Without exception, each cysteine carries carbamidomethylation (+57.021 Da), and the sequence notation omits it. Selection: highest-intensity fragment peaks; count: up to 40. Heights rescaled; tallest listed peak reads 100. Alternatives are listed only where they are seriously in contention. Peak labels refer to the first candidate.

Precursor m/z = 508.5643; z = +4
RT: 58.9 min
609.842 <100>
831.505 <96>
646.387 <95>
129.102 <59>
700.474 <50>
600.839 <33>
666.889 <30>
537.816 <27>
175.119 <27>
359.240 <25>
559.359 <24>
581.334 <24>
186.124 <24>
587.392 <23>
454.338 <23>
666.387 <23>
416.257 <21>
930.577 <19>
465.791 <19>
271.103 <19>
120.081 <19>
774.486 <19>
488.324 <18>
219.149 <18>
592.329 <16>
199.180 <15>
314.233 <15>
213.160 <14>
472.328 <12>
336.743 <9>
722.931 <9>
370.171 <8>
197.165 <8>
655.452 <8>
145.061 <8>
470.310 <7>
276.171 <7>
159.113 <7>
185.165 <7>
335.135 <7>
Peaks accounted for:
175.119: y1
359.240: y3
472.328: y4
559.359: y5
646.387: y6
774.486: y7
831.505: y8
416.257: y8++
930.577: y9
465.791: y9++
537.816: y11++
581.334: y12++
609.842: y13++
666.387: y14++
722.931: y15++
488.324: b4
587.392: b5
700.474: b6
600.839: y13-H2O++
470.310: b4-H2O
219.149: a2
145.061: internal GS
185.165: internal LV-CO
186.124: internal GK
213.160: internal LV
276.171: internal FK
454.338: internal KLVL
120.081: imm F
666.889: y14++ isotope
Plausible peptides:
* VFKLVLLGSGSVGKSSLALR - very high
Modified residues: none
Error: +1.4 ppm
Backbone bonds with an ion: 14 of 19
Protein: Ras-related protein Rab-17 (RAB17, Q9H0T7)
Residues: 19-38
Species: Homo sapiens
Measured neutral mass: 2030.228 Da
Order not shown by the fragments: V1-L4, G10-S11, A18-L19

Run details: Taxonomy: Homo sapiens. The sample was digested using trypsin. Fragmented by HCD.